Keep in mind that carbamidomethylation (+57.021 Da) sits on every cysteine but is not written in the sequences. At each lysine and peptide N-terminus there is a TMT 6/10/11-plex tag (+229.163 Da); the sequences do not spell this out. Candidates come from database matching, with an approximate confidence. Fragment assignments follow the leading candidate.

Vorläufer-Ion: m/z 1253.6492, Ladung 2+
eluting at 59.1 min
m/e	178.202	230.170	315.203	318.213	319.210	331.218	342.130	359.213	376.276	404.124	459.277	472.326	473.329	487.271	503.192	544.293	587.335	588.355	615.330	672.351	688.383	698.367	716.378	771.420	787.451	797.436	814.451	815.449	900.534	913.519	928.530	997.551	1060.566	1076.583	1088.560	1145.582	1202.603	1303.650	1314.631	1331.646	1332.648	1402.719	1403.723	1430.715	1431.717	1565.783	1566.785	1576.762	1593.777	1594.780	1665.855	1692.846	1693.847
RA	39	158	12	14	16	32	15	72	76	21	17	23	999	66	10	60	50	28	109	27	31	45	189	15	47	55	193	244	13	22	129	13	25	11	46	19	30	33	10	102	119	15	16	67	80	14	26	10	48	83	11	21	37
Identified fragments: y1 +K 376.276 | y2 +P 473.329 | y3 +D 588.355 | y5 +PE 814.451 | y6 +V 913.519 | y7 +Y 1076.583 | b1 +E 359.213 | b2 +Q 487.271 | b3 +G 544.293 | b4 +A 615.330 | b5 +T 716.378 | b6 +V 815.449 | b7 +L 928.530 | b8 +C 1088.560 | b9 +G 1145.582 | b10 +G 1202.603 | b11 +E 1331.646 | b12 +V 1430.715 | b13 +Y 1593.777 | b14 +V 1692.846 | y10-H2O^2 672.351 | b5-H2O 698.367 | b6-H2O 797.436 | b11-NH3 1314.631 | b13-NH3 1576.762 | a1 331.218 | a2 459.277 | a4 587.335 | a5 688.383 | a6 787.451 | a7 900.534 | a8 1060.566 | a11 1303.650 | a12 1402.719 | a13 1565.783 | int PED 342.130 | int CGGE 404.124 | cleaved tag 230.170 | b11 iso1 1332.648 | a12 iso1 1403.723 | b12 iso1 1431.717 | a13 iso1 1566.785 | b13 iso1 1594.780 | b14 iso1 1693.847
Peptide call: EQGATVLCGGEVYVPEDPK (prob. 0.99)
Mods: only the fixed ones
Formula: C104[13C]8H178N24[15N]2O36S
Theoretical neutral mass: 2505.2827 Da
Precursor mass error: +0.5 ppm
Bond coverage: 17 of 18
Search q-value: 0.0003
Protein: 4-trimethylaminobutyraldehyde dehydrogenase (Aldh9a1, Q9JLJ2)
Taxon: Mus musculus
Measured neutral mass: 2505.284 Da
Residues whose order the peaks leave open: P15-E16

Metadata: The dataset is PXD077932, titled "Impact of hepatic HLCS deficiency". The sample was taken from Mus musculus. Experimental condition: run type: fraction series; material: liver; genotype: Hlcs floxed; time: 24 h fasted; tmt mix: eGFP-injected control and iCre-injected Hlcs liver knockout; fraction: 18. The digesting enzyme was trypsin. Instrument: Orbitrap Fusion Lumos (fragmentation by HCD).